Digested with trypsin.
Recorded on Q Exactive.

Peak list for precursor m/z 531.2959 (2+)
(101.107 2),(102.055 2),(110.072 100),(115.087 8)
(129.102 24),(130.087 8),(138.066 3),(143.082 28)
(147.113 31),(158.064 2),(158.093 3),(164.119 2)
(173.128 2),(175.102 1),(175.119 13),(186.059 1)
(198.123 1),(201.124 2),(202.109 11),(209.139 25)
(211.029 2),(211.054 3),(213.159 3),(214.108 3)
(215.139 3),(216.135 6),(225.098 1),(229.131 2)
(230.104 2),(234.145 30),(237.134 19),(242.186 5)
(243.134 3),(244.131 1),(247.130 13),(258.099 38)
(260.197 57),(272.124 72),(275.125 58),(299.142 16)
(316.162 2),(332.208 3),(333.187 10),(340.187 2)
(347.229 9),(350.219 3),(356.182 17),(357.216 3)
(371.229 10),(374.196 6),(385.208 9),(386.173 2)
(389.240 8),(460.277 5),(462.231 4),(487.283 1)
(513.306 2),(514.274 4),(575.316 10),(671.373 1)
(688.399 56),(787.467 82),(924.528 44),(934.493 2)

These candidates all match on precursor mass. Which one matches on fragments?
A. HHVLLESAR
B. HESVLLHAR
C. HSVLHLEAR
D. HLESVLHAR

A, i.e. HHVLLESAR. Matches (b and y ions) = 10 for A, 3 for B, 3 for C and 3 for D.

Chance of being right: 0.99
Identified fragments:
Imm-E: 102.06
Imm-H: 110.07
y1-NH3: 158.09
y1: 175.12
int(HV-CO): 209.14
int(VL): 213.16
int(LE-CO): 215.14
y2-NH3: 229.13
int(HV): 237.13
int(LE): 243.13
a2: 247.13
b2: 275.13
y3-NH3: 316.16
y3: 333.19
int(HVL): 350.22
b3-H2O: 356.18
b3: 374.20
y4: 462.23
b4: 487.28
y5: 575.32
y6-NH3: 671.37
y6: 688.40
y7: 787.47
y8: 924.53